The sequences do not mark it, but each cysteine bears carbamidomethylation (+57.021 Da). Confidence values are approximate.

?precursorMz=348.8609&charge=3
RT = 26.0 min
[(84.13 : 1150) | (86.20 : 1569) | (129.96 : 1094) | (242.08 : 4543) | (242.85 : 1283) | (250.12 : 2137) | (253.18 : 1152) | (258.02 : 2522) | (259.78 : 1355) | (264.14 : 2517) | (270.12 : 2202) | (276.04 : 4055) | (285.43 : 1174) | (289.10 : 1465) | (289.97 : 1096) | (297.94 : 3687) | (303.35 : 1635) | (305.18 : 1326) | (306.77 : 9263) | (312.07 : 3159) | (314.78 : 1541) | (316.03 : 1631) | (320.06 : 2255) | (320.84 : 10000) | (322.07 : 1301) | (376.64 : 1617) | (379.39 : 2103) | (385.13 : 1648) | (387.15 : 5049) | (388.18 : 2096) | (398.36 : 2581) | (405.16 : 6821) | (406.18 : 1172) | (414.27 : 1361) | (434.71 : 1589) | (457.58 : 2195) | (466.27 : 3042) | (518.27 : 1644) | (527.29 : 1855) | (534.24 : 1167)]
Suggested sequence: LRQELEEK
Match probability: 98%
Not ruled out: none found
Modified residues: none | Molecular formula: C44H77N13O16 | Error: -0.2 ppm | Intensity explained: 42% | Bonds covered: 5 of 7 | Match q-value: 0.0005 | Precursor neutral mass: 1043.561 Da | Stretches of unproven order: Q3-E4, E7-K8
Explained peaks:
276.04,y2
405.16,y3
518.27,y4
259.78,y4(2+)
466.27,y7(2+)
270.12,b2
527.29,b4
264.14,b4(2+)
320.84,b5(2+)
385.13,b6(2+)
253.18,b2-NH3
242.08,a2
406.18,y3 iso1

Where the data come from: organism=Homo sapiens. Conditions of this sample: strain: 38HK (HPV38 E6/E7-transformed keratinocytes); material: nuclear protein extract; extract: tandem affinity purification (IgG then calmodulin). Enzyme: trypsin. The instrument in this experiment was LTQ Orbitrap Elite; ions were fragmented by CID. Fragment tolerance: 0.5 m/z.